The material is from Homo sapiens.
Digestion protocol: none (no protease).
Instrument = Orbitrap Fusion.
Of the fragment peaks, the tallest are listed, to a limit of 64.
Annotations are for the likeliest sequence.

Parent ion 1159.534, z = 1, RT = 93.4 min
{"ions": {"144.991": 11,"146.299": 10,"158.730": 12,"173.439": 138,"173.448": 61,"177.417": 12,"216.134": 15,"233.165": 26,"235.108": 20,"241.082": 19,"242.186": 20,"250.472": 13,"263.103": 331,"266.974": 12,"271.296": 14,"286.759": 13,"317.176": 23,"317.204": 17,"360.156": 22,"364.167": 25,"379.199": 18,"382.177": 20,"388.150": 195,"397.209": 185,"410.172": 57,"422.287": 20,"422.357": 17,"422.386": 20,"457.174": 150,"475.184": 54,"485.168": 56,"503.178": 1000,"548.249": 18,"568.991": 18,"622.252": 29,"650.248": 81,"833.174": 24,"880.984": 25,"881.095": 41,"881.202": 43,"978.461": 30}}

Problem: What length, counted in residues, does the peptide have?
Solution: The peptide has 9 residues.

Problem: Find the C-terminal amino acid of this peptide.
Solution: Tyrosine, written Y.

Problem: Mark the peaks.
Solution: internal-KS at 216.134, internal-FD-CO at 235.108, b2 at 241.082, internal-IK at 242.186, internal-FD at 263.103, a3 at 360.156, y3-H2O at 379.199, b3 at 388.150, y3 at 397.209, internal-FDF at 410.172, a4 at 475.184, b4-H2O at 485.168, b4 at 503.178, a5 at 622.252, b5 at 650.248, b8 at 978.461

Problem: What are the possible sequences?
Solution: [Gln->pyro-Glu]-QEFDFIKSY
Conf.: 99%

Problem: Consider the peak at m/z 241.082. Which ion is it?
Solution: The ion b2 accounts for m/z 241.082: the first 2 residues (QE), charge 1+.